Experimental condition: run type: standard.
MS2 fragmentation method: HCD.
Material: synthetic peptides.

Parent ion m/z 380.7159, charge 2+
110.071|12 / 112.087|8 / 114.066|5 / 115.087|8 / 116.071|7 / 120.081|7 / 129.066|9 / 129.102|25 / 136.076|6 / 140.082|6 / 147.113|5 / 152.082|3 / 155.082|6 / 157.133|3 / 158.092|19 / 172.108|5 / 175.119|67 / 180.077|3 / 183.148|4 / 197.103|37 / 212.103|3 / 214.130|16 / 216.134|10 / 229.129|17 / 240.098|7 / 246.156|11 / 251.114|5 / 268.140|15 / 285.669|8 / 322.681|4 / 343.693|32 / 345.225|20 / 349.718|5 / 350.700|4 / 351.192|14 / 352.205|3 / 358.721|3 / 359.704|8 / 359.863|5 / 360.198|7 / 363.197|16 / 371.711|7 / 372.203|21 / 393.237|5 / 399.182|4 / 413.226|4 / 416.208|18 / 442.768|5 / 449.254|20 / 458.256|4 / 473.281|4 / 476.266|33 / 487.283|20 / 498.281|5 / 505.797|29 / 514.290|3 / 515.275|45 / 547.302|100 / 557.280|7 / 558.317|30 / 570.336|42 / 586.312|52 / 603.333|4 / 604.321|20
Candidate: GRAMVAR
Estimated confidence: high
Elemental formula: C30H57N13O8S | Calculated mass: 759.4174 Da | Mass error: -0.2 ppm | Intensity explained: 61% | Bonds covered: 6 of 6 | Observed mass: 759.417 Da | Order taken from the database: none
Peak assignments: immonium R-NH3 at 112.09, y1-NH3+ at 158.09, y1+ at 175.12, b2-NH3+ at 197.10, b2+ at 214.13, y2-NH3+ at 229.13, y2+ at 246.16, b3-NH3+ at 268.14, y6-NH3++ at 343.69, y3+ at 345.23, y6++ at 352.21, precursor-H2O++ at 371.71, precursor-NH3++ at 372.20, b4-NH3+ at 399.18, b4+ at 416.21, y4-H2O+ at 458.26, y4+ at 476.27, a5+ at 487.28, b5+ at 515.28, y5+ at 547.30, a6+ at 558.32, b6+ at 586.31